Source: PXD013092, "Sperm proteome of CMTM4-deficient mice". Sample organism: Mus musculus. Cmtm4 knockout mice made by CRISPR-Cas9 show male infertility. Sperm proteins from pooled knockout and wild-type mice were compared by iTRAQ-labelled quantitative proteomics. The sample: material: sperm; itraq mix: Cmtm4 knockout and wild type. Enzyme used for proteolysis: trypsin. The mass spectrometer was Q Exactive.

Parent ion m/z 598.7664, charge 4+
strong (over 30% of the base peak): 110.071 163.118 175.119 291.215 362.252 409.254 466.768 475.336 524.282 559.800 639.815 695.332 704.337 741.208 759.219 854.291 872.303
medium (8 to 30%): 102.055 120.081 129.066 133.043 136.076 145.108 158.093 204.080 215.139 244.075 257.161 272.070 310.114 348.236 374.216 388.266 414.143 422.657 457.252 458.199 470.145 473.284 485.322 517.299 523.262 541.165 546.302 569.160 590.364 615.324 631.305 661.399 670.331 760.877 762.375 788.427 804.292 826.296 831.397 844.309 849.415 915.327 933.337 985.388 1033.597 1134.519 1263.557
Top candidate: EC(+57.02)C(+57.02)HGDLLEC(+57.02)ADDRADLAK(+144.10) - 0.99
Mods: carbamidomethylation on C2, carbamidomethylation on C3, carbamidomethylation on C10 and an iTRAQ 4-plex tag on K19
Elemental formula: C92[13C]3H154N29[15N]O36S3
Calculated monoisotopic mass: 2391.0375 Da
Bond coverage: 13 of 18
Order not shown by the fragments: E1-D6
Peak identities: a1 102.055, imm H 110.071, imm C(cam) 133.043, cleaved tag 145.108, b2-H2O 272.070, y1 291.215, int(HGD) 310.114, y2 362.252, y6 2+ 409.254, int(ADDR) 458.199, y7 2+ 466.768, int(C(+57.02)HGD) 470.145, y3 475.336, y8 2+ 524.282, y9 2+ 559.800, b4-H2O 569.160, y4 590.364, y10-NH3 2+ 631.305, y10 2+ 639.815, y5 661.399, y11-H2O 2+ 695.332, y11 2+ 704.337, b6-H2O 741.208, b6 759.219, y12 2+ 760.877, a7 844.309, b7-H2O 854.291, b7 872.303, b8 985.388